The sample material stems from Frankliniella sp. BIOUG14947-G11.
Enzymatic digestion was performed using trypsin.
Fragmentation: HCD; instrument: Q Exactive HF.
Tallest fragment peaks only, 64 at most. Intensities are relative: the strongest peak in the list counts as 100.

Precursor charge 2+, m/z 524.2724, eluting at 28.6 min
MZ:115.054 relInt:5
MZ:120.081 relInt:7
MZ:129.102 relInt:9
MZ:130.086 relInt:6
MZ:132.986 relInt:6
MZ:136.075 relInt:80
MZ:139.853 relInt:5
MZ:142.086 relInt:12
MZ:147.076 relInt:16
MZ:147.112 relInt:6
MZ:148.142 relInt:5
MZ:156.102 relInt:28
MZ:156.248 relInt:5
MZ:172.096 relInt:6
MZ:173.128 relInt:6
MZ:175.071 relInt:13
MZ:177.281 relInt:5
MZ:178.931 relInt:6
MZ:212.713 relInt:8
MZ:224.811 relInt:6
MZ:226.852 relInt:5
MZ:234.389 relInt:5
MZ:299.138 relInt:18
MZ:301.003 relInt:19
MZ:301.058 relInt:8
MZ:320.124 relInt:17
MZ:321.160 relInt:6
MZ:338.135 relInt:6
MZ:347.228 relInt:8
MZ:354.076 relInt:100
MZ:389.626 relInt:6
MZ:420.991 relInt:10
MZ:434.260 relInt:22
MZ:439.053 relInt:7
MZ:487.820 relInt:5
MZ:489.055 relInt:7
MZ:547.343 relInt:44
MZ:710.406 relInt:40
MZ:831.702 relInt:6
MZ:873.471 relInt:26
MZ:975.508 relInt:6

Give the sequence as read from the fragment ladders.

The neutral mass calculated from the precursor m/z 524.2724 and charge 2+ is 1046.530 Da.

y-ion ladder, read starting at the C-terminus, from H2O plus a proton (19.018):
y1 147.112: +128.094 = K
y 347.228: +200.116 = maybe L/I + S, or T + V; order not shown
y 434.260: +87.032 = S
y 547.343: +113.083 = L/I
y 710.406: +163.063 = Y
y 873.471: +163.065 = Y
Whole peptide (MH+) minus the last y ion: 174.07 = a mass that would fit S + S

b series, read from the N-terminus, starting from a proton (1.007):
b2 175.071: +174.064 = maybe A + C, or S + S; order not shown
b3 338.135: +163.064 = Y

From these steps alone: [174.064 Da]YYLS[200.116 Da]K. Leu and Ile weigh the same, so both are written L.

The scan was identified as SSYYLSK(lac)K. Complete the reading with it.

The gap of 174.064 is SS, calculated 174.064.
The gap of 200.116 is K(lac), calculated 200.116.
The peptide's calculated mass is 1046.528 Da.

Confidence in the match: strong, 90%
Fragment assignments:
y1-H2O	129.10
y1-NH3	130.09
immonium Y	136.08
a2	147.08
y1	147.11
b2	175.07
b3-H2O	320.12
b3	338.14
y2	347.23
y3	434.26
y4	547.34
y5	710.41
y6	873.47